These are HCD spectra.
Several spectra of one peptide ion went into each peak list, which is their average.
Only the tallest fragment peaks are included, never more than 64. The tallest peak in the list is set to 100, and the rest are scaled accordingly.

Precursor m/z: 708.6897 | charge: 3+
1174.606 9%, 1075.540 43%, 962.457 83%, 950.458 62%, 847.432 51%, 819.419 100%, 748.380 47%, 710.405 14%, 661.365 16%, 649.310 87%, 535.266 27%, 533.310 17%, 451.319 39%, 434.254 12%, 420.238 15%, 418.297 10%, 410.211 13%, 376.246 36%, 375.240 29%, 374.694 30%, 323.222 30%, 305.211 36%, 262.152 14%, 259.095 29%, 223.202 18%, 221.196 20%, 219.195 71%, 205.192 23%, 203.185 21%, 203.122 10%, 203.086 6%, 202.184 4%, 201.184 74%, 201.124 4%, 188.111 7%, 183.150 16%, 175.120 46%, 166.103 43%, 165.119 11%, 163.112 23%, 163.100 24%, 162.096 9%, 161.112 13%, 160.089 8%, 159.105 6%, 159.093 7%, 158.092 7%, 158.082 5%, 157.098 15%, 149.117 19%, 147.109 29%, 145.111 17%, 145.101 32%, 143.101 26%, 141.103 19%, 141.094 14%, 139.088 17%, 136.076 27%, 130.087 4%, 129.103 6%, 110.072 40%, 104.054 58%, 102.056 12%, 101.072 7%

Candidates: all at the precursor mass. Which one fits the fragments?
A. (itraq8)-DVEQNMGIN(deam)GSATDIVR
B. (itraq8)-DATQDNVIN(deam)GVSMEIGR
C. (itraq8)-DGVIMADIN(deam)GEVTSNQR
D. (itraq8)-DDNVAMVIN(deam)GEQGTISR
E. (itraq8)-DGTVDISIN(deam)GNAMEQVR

It is D, (itraq8)-DDNVAMVIN(deam)GEQGTISR. Matched b and y ions: 2 for A, 2 for B, 2 for C, 15 for D and 3 for E.

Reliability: 0.99
Peak annotations: imm Q (101.07), imm E (102.06), imm M (104.05), y1-NH3+ (158.09), y1+ (175.12), int IS (201.12), int AM (203.09), y2+ (262.15), tag ion (305.21), y3+ (375.24), b1+ (420.24), y5+ (533.31), b2+ (535.27), b3+ (649.31), y6+ (661.37), b4+ (748.38), b5+ (819.42), y8+ (847.43), b6+ (950.46), y9+ (962.46), y10+ (1075.54), y11+ (1174.61)